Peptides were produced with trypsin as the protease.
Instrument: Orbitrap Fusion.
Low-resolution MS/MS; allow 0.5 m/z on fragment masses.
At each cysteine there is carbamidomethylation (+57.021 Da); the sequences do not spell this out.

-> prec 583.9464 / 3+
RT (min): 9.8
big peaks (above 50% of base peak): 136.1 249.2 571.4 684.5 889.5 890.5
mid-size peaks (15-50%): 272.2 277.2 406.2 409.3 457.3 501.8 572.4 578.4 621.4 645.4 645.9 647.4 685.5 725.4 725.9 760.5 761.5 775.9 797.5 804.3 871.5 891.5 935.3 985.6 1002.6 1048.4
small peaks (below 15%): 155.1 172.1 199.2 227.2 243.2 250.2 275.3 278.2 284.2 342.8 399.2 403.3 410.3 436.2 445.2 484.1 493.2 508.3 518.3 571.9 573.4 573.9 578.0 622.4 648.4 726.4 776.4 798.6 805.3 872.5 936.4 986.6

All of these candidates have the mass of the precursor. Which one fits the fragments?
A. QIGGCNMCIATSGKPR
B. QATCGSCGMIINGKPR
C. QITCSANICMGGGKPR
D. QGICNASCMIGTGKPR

B

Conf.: high, 99%
Annotation: a2+ = 172.1 | y2+ = 272.2 | b3-NH3+ = 284.2 | y6++ = 342.8 | y7++ = 399.2 | y4+ = 457.3 | y9++ = 493.2 | b5+ = 518.3 | y5+ = 571.4 | precursor-H2O+++ = 578.0 | y12++ = 645.4 | b12++ = 647.4 | y6+ = 684.5 | y6+ isotope = 685.5 | y13++ = 725.4 | y14++ = 775.9 | y7+ = 797.5 | y7+ isotope = 798.6 | b8-H2O+ = 804.3 | b8-H2O+ isotope = 805.3 | b9-H2O+ = 935.3 | y9+ = 985.6 | y9+ isotope = 986.6 | b10-H2O+ = 1048.4